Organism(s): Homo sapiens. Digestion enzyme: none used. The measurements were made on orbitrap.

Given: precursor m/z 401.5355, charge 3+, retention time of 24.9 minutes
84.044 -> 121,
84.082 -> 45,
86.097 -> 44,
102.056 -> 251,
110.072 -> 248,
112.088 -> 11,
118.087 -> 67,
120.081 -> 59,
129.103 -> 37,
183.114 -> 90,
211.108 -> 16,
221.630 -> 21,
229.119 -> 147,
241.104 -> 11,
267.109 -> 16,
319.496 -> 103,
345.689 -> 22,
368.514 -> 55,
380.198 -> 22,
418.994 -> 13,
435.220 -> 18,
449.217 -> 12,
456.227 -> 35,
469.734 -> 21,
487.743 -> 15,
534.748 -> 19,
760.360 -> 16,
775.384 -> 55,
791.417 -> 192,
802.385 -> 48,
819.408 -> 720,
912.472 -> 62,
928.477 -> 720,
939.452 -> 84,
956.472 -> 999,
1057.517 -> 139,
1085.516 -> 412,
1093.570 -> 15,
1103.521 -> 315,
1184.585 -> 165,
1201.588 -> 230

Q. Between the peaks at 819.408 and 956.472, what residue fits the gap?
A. The distance between the peaks is 137.064, which fits the residue mass of histidine (H), 137.059.

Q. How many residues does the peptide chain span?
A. 9 residues.

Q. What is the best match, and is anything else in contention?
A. RERFTEHEV, probability 98%

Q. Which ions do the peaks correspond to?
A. y1 (118.09), b3^2 (221.63), b5^2 (345.69), b6 (819.41), b7 (956.47), b8 (1085.52), y2-H2O (229.12), b6-NH3 (802.39), b7-NH3 (939.45), b7-H2O^2 (469.73), b8-NH3^2 (534.75), a6 (791.42), a7 (928.48), a8 (1057.52), internal EH (267.11), immonium E-H2O (84.04), immonium E (102.06), immonium H (110.07), immonium R-NH3 (112.09), immonium F (120.08)